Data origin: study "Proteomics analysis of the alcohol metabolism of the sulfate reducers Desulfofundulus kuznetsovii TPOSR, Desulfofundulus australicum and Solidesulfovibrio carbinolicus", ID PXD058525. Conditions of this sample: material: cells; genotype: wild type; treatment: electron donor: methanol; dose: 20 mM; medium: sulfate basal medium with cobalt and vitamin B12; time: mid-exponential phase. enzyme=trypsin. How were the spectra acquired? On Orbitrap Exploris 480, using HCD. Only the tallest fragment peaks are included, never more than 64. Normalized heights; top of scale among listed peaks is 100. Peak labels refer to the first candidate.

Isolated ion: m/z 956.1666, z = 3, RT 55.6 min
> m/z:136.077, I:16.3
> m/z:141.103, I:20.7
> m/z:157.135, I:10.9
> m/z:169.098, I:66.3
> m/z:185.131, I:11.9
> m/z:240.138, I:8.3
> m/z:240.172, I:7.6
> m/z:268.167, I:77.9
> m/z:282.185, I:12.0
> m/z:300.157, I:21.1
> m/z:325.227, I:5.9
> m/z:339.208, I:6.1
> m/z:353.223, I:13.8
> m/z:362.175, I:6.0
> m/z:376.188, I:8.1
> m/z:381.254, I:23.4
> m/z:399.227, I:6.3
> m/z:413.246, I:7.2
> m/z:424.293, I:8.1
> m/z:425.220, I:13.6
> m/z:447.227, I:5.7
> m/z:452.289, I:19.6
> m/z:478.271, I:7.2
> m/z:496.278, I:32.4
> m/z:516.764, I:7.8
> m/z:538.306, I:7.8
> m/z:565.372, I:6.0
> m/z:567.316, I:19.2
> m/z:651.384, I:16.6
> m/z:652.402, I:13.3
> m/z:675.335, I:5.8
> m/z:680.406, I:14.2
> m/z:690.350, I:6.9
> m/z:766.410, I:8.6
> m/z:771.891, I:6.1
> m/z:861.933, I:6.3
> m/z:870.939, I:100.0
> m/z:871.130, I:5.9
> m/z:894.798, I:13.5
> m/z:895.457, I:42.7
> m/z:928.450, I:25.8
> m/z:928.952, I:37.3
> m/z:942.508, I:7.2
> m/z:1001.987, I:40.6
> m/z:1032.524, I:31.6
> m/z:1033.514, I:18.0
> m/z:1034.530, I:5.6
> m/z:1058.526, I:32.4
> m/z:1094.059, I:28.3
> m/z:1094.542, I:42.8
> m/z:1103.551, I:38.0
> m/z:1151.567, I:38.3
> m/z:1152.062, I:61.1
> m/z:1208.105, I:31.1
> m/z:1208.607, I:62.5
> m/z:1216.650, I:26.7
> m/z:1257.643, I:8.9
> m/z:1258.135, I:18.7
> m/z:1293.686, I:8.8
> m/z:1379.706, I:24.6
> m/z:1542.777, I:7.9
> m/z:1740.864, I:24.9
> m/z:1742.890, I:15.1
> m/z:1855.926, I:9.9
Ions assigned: imm. Y (136.077); int AP-CO (141.103); a2 (157.135); int AP (169.098); b2 (185.131); int APA (240.138); int PAV (268.167); b3 (282.185); int LDA (300.157); a4 (325.227); int APAV (339.208); b4 (353.223); int PTY (362.175); int LFD (376.188); int PAVL (381.254); int AVLD (399.227); int LDAL (413.246); a5 (424.293); y3 (425.220); int DALF (447.227); b5 (452.289); int PAVLD (496.278); y8^2+ (516.764); y4 (538.306); b6 (565.372); int PAVLDA (567.316); y5 (651.384); b7 (680.406); y11^2+ (690.350); y6 (766.410); y12^2+ (771.891); y14-H2O^2+ (861.933); y14^2+ (870.939); y23^3+ (894.798); y7 (895.457); y15^2+ (928.450); y15^2+ 13C (928.952); y16^2+ (1001.987); y8 (1032.524); y17^2+ (1058.526); y18^2+ (1094.059); y9 (1103.551); y19^2+ (1151.567); y19^2+ 13C (1152.062); y20^2+ (1208.105); y20^2+ 13C (1208.607); y10 (1216.650); y21^2+ (1257.643); y21^2+ 13C (1258.135); y11 (1379.706); y12 (1542.777); y14 (1740.864); y15 (1855.926)
ID: LAPAVLDALFDPTYYLAHEDLIYSR (0.99)
Modified residues: none
Mass error: +6.6 ppm
Intensity explained: 90%
Bond coverage: 20 of 24
Measured neutral mass: 2865.478 Da
Order not shown by the fragments: L1-A2, P12-T13, Y23-R25